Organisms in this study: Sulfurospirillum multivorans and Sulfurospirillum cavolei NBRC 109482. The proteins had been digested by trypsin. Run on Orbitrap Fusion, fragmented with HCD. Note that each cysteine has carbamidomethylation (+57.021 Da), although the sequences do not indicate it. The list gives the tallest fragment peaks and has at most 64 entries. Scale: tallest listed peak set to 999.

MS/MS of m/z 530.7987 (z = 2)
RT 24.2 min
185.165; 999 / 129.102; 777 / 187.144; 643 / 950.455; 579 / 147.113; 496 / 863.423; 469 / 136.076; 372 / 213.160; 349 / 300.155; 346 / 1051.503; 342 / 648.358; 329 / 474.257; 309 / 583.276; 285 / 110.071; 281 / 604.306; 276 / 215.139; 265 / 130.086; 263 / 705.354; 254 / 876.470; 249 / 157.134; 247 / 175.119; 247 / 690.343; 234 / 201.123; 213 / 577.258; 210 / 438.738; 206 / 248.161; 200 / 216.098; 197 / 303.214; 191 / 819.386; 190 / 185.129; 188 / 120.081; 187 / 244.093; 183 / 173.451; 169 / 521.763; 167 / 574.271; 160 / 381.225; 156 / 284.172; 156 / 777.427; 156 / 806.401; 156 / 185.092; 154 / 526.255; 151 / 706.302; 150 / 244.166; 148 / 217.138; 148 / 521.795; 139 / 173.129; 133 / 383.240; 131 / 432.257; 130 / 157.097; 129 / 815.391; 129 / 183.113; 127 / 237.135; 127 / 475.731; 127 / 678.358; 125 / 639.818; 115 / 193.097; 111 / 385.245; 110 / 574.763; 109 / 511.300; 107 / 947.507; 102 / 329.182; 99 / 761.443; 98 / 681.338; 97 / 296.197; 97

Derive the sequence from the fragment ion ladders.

The precursor has m/z 530.7987 and charge 2+, which gives a neutral mass of 1059.583 Da.

The y ions, taken from the C-terminus, build up from water plus a proton (19.018):
y1 147.113: +128.095 = K
y2 284.172: +137.059 = H
y3 383.240: +99.068 = V
y4 511.300: +128.060 = Q
y5 648.358: +137.058 = H
y6 761.443: +113.085 = L/I
y7 876.470: +115.027 = D
y8 947.507: +71.037 = A
From the final y ion to the full peptide (MH+): 113.08 = L/I

The b ladder begins at 1.007 (a proton) and is read from the N-terminus:
b2 185.129: +184.122 = maybe A + L/I; order not shown
b3 300.155: +115.026 = D
b? 678.358: +378.203 = unidentified residues
b? 777.427: +99.069 = V
Remainder from the last b ion to MH+ minus water: 265.15 = maybe H + K; order not shown

The spectrum matches LADLHQVHK, whose calculated mass is 1059.583 Da. The ladders do not distinguish L from I.

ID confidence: very strong
Fragment annotation: imm H 110.07 | y1-H2O 129.10 | y1-NH3 130.09 | y1 147.11 | a2 157.13 | b2 185.13 | y2 284.17 | b3 300.16 | y6++ 381.23 | y3 383.24 | y7++ 438.74 | y8++ 474.26 | y4 511.30 | precursor-H2O++ 521.80 | y5 648.36 | b6 678.36 | y6 761.44 | b7 777.43 | y7 876.47 | y8 947.51